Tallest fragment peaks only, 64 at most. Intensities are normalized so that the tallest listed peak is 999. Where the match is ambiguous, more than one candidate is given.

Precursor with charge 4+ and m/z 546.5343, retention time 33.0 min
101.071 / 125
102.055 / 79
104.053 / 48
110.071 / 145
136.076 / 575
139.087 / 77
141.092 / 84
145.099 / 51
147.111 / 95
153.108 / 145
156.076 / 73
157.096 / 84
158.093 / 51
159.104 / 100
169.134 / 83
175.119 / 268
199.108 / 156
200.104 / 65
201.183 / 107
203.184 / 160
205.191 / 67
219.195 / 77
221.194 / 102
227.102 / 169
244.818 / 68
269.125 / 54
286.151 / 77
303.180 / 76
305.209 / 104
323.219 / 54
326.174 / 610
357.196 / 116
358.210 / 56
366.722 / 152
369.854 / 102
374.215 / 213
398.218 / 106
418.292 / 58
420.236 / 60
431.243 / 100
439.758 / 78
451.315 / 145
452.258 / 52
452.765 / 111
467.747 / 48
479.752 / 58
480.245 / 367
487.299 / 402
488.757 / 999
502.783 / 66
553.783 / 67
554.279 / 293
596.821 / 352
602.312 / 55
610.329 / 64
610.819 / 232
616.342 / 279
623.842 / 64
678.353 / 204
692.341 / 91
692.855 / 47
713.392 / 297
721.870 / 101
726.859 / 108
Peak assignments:
- y1, 175.119
- y2, 303.180
- y3, 374.215
- y4, 487.299
- y5, 616.342
- y6, 713.392
- y6^2, 357.196
- b3^2, 366.722
- b3^3, 244.818
- b4^2, 431.243
- b5^2, 488.757
- b5^3, 326.174
- b6^2, 554.279
- b6^3, 369.854
- b7^2, 610.819
- y1-17, 158.093
- y2-17, 286.151
- b3-17^2, 358.210
- b5-18^2, 479.752
- b5-17^2, 480.245
- b7-17^2, 602.312
- b9-18^2, 726.859
- internal PE-28, 199.108
- internal AQ, 200.104
- internal PE, 227.102
- immonium Q, 101.071
- immonium E, 102.055
- immonium M, 104.053
- immonium Y, 136.076
- whole tag, 305.209
ID: [iTRAQ8plex]-RRDEDMLYSPELAQR
Confidence: high
Molecular formula: C85[13C]7H151N28[15N]O30S
Monoisotopic mass: 2182.1108 Da
Explained intensity: 66%
Bond coverage: 11 of 14
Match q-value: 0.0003
Species: Capra hircus
Observed mass: 2182.108 Da
Residues whose order the peaks leave open: R1-D3, Y8-S9

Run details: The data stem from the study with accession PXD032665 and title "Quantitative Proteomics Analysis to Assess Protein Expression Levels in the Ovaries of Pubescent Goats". Sample from Capra hircus. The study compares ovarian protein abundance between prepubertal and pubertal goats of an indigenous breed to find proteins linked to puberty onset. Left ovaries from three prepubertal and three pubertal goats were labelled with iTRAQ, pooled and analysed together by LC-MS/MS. Conditions of this sample: strain: Anhui white goat; material: ovary; itraq mix: prepubertal and pubertal ovaries. Protease: trypsin. Spectrometer: Q Exactive HF.